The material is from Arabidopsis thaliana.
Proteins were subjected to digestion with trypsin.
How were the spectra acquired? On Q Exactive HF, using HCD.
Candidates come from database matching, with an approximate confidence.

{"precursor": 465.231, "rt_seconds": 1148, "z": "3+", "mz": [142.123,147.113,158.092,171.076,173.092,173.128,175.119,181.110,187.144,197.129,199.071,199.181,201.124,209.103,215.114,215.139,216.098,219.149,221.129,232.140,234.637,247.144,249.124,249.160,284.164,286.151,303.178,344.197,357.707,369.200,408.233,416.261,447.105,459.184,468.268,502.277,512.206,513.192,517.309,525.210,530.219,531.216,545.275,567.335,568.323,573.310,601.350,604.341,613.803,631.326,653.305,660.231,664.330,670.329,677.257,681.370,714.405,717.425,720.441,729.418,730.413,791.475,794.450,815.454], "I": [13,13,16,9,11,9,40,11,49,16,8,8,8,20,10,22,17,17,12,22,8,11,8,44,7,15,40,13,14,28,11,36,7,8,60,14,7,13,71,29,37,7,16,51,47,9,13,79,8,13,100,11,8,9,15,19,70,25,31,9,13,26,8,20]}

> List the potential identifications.
TNENAM(+15.99)ISTLAGR (prob. 99%)

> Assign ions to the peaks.
y1-17 158.09
y1 175.12
b2-17 199.07
y2-17 215.11
b2 216.10
y2 232.14
y3-17 286.15
y3 303.18
y4 416.26
b4 459.18
b5-18 512.21
b5-17 513.19
y5 517.31
b5 530.22
y6 604.34
b6-17 660.23
b6 677.26
y7 717.43